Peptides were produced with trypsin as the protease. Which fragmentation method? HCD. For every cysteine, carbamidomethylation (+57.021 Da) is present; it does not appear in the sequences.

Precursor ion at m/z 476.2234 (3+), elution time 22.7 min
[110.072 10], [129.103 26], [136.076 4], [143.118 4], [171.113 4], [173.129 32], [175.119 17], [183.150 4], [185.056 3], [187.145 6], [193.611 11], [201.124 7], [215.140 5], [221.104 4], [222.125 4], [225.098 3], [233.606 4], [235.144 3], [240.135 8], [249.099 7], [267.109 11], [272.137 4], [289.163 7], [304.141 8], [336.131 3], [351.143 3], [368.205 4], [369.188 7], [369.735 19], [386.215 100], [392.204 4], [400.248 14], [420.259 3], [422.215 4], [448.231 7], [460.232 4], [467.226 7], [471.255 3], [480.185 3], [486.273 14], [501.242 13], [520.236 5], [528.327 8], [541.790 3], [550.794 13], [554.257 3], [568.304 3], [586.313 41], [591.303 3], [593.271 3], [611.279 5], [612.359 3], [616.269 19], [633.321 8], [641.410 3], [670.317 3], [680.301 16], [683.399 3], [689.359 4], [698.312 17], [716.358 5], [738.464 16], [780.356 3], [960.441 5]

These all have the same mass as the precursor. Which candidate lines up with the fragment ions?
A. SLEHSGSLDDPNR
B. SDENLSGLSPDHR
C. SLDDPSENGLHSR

Pick A, SLEHSGSLDDPNR.

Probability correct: 99%
Matched peaks:
mz,ion
175.119,y1
289.163,y2
386.215,y3
193.611,y3^2
501.242,y4
616.269,y5
960.441,y9
670.317,y12^2
201.124,b2
467.226,b4
554.257,b5
611.279,b6
698.312,b7
272.137,y2-17
368.205,y3-18
369.188,y3-17
593.271,b6-18
680.301,b7-18
173.129,a2
225.098,internal HS
249.099,internal EH-18
267.109,internal EH
110.072,Imm-H